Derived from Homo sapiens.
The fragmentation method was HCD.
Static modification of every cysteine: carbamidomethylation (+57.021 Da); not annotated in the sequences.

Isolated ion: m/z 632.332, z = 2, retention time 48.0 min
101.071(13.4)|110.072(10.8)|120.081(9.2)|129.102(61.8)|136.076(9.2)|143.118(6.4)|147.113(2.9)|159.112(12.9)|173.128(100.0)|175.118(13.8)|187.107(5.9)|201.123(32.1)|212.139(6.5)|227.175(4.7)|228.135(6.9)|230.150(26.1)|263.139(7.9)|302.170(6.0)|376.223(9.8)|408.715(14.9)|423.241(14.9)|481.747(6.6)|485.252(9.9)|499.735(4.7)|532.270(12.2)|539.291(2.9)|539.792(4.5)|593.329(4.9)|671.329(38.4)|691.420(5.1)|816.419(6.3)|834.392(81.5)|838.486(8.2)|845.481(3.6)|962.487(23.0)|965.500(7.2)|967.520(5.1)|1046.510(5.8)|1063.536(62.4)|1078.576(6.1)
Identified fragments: a2 (173.128) | y5 (834.392) | y7 (1063.536) | y4 (671.329) | b2 (201.123) | int. TK (230.150) | y6 (962.487) | y1 (175.118) | y7(2+) (532.270) | y3 (485.252) | immonium F (120.081) | immonium Y (136.076) | y6(2+) (481.747) | int. TK-H2O (212.139) | b3 (302.170) | y7-NH3 (1046.510) | b5 (593.329)
Sequence: TVTKYWFYR - 0.99
Mods: none
Molecular formula: C63H86N14O14
Bonds covered: 6 of 8
Protein's organism: Homo sapiens